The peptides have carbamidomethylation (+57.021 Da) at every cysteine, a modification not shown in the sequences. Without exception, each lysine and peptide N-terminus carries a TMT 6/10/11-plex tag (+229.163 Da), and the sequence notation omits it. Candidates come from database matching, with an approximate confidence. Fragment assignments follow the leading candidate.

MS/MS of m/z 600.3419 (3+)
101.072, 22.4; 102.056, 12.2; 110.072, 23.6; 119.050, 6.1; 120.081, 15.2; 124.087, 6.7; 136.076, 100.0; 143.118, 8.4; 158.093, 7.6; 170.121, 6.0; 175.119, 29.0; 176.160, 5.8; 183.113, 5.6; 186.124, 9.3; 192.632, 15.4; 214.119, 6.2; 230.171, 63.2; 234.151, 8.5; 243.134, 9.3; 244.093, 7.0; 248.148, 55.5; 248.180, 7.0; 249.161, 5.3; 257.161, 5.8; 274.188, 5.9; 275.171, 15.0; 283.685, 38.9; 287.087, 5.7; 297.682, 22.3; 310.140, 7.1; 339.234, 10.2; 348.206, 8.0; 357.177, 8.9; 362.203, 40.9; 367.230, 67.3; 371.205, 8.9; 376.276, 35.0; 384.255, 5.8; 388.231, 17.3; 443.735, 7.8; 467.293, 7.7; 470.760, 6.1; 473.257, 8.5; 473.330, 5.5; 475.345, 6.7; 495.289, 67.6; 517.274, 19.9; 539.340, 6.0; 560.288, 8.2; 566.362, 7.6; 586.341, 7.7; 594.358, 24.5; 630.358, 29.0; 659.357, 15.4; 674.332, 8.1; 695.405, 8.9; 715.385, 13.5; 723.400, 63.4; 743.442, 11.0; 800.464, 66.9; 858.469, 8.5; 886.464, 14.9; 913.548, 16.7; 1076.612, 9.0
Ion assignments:
175.119,y1 +R
274.188,y2 +V
388.231,y3 +N
517.274,y4 +E
630.358,y5 +L
743.442,y6 +L
800.464,y7 +G
913.548,y8 +L
1076.612,y9 +Y
367.230,b1 +H
495.289,b2 +Q
248.148,b2^2
594.358,b3 +V
297.682,b3^2
723.400,b4 +E
362.203,b4^2
886.464,b5 +Y
443.735,b5^2
158.093,y1-NH3
257.161,y2-NH3
371.205,y3-NH3
339.234,a1
467.293,a2
566.362,a3
695.405,a4
858.469,a5
186.124,internal-NV-CO
214.119,internal-NV
243.134,internal-LE
244.093,internal-EN
357.177,internal-QVE
101.072,imm. Q
102.056,imm. E
110.072,imm. H
136.076,imm. Y
230.171,intact tag
Putative peptide: HQVEYLGLLENVR (99%)
Precursor mass error: +5.5 ppm | Share of listed intensity explained: 75% | Backbone bonds with an ion: 12 of 12 | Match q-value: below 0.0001 | Measured neutral mass: 1798.004 Da

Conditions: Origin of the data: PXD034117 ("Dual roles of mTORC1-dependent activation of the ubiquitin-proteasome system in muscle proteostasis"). The biological material was derived from Mus musculus. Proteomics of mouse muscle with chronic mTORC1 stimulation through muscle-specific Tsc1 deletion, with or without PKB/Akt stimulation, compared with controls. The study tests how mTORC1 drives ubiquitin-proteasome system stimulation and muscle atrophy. Digestion: trypsin. Instrument | Q Exactive HF.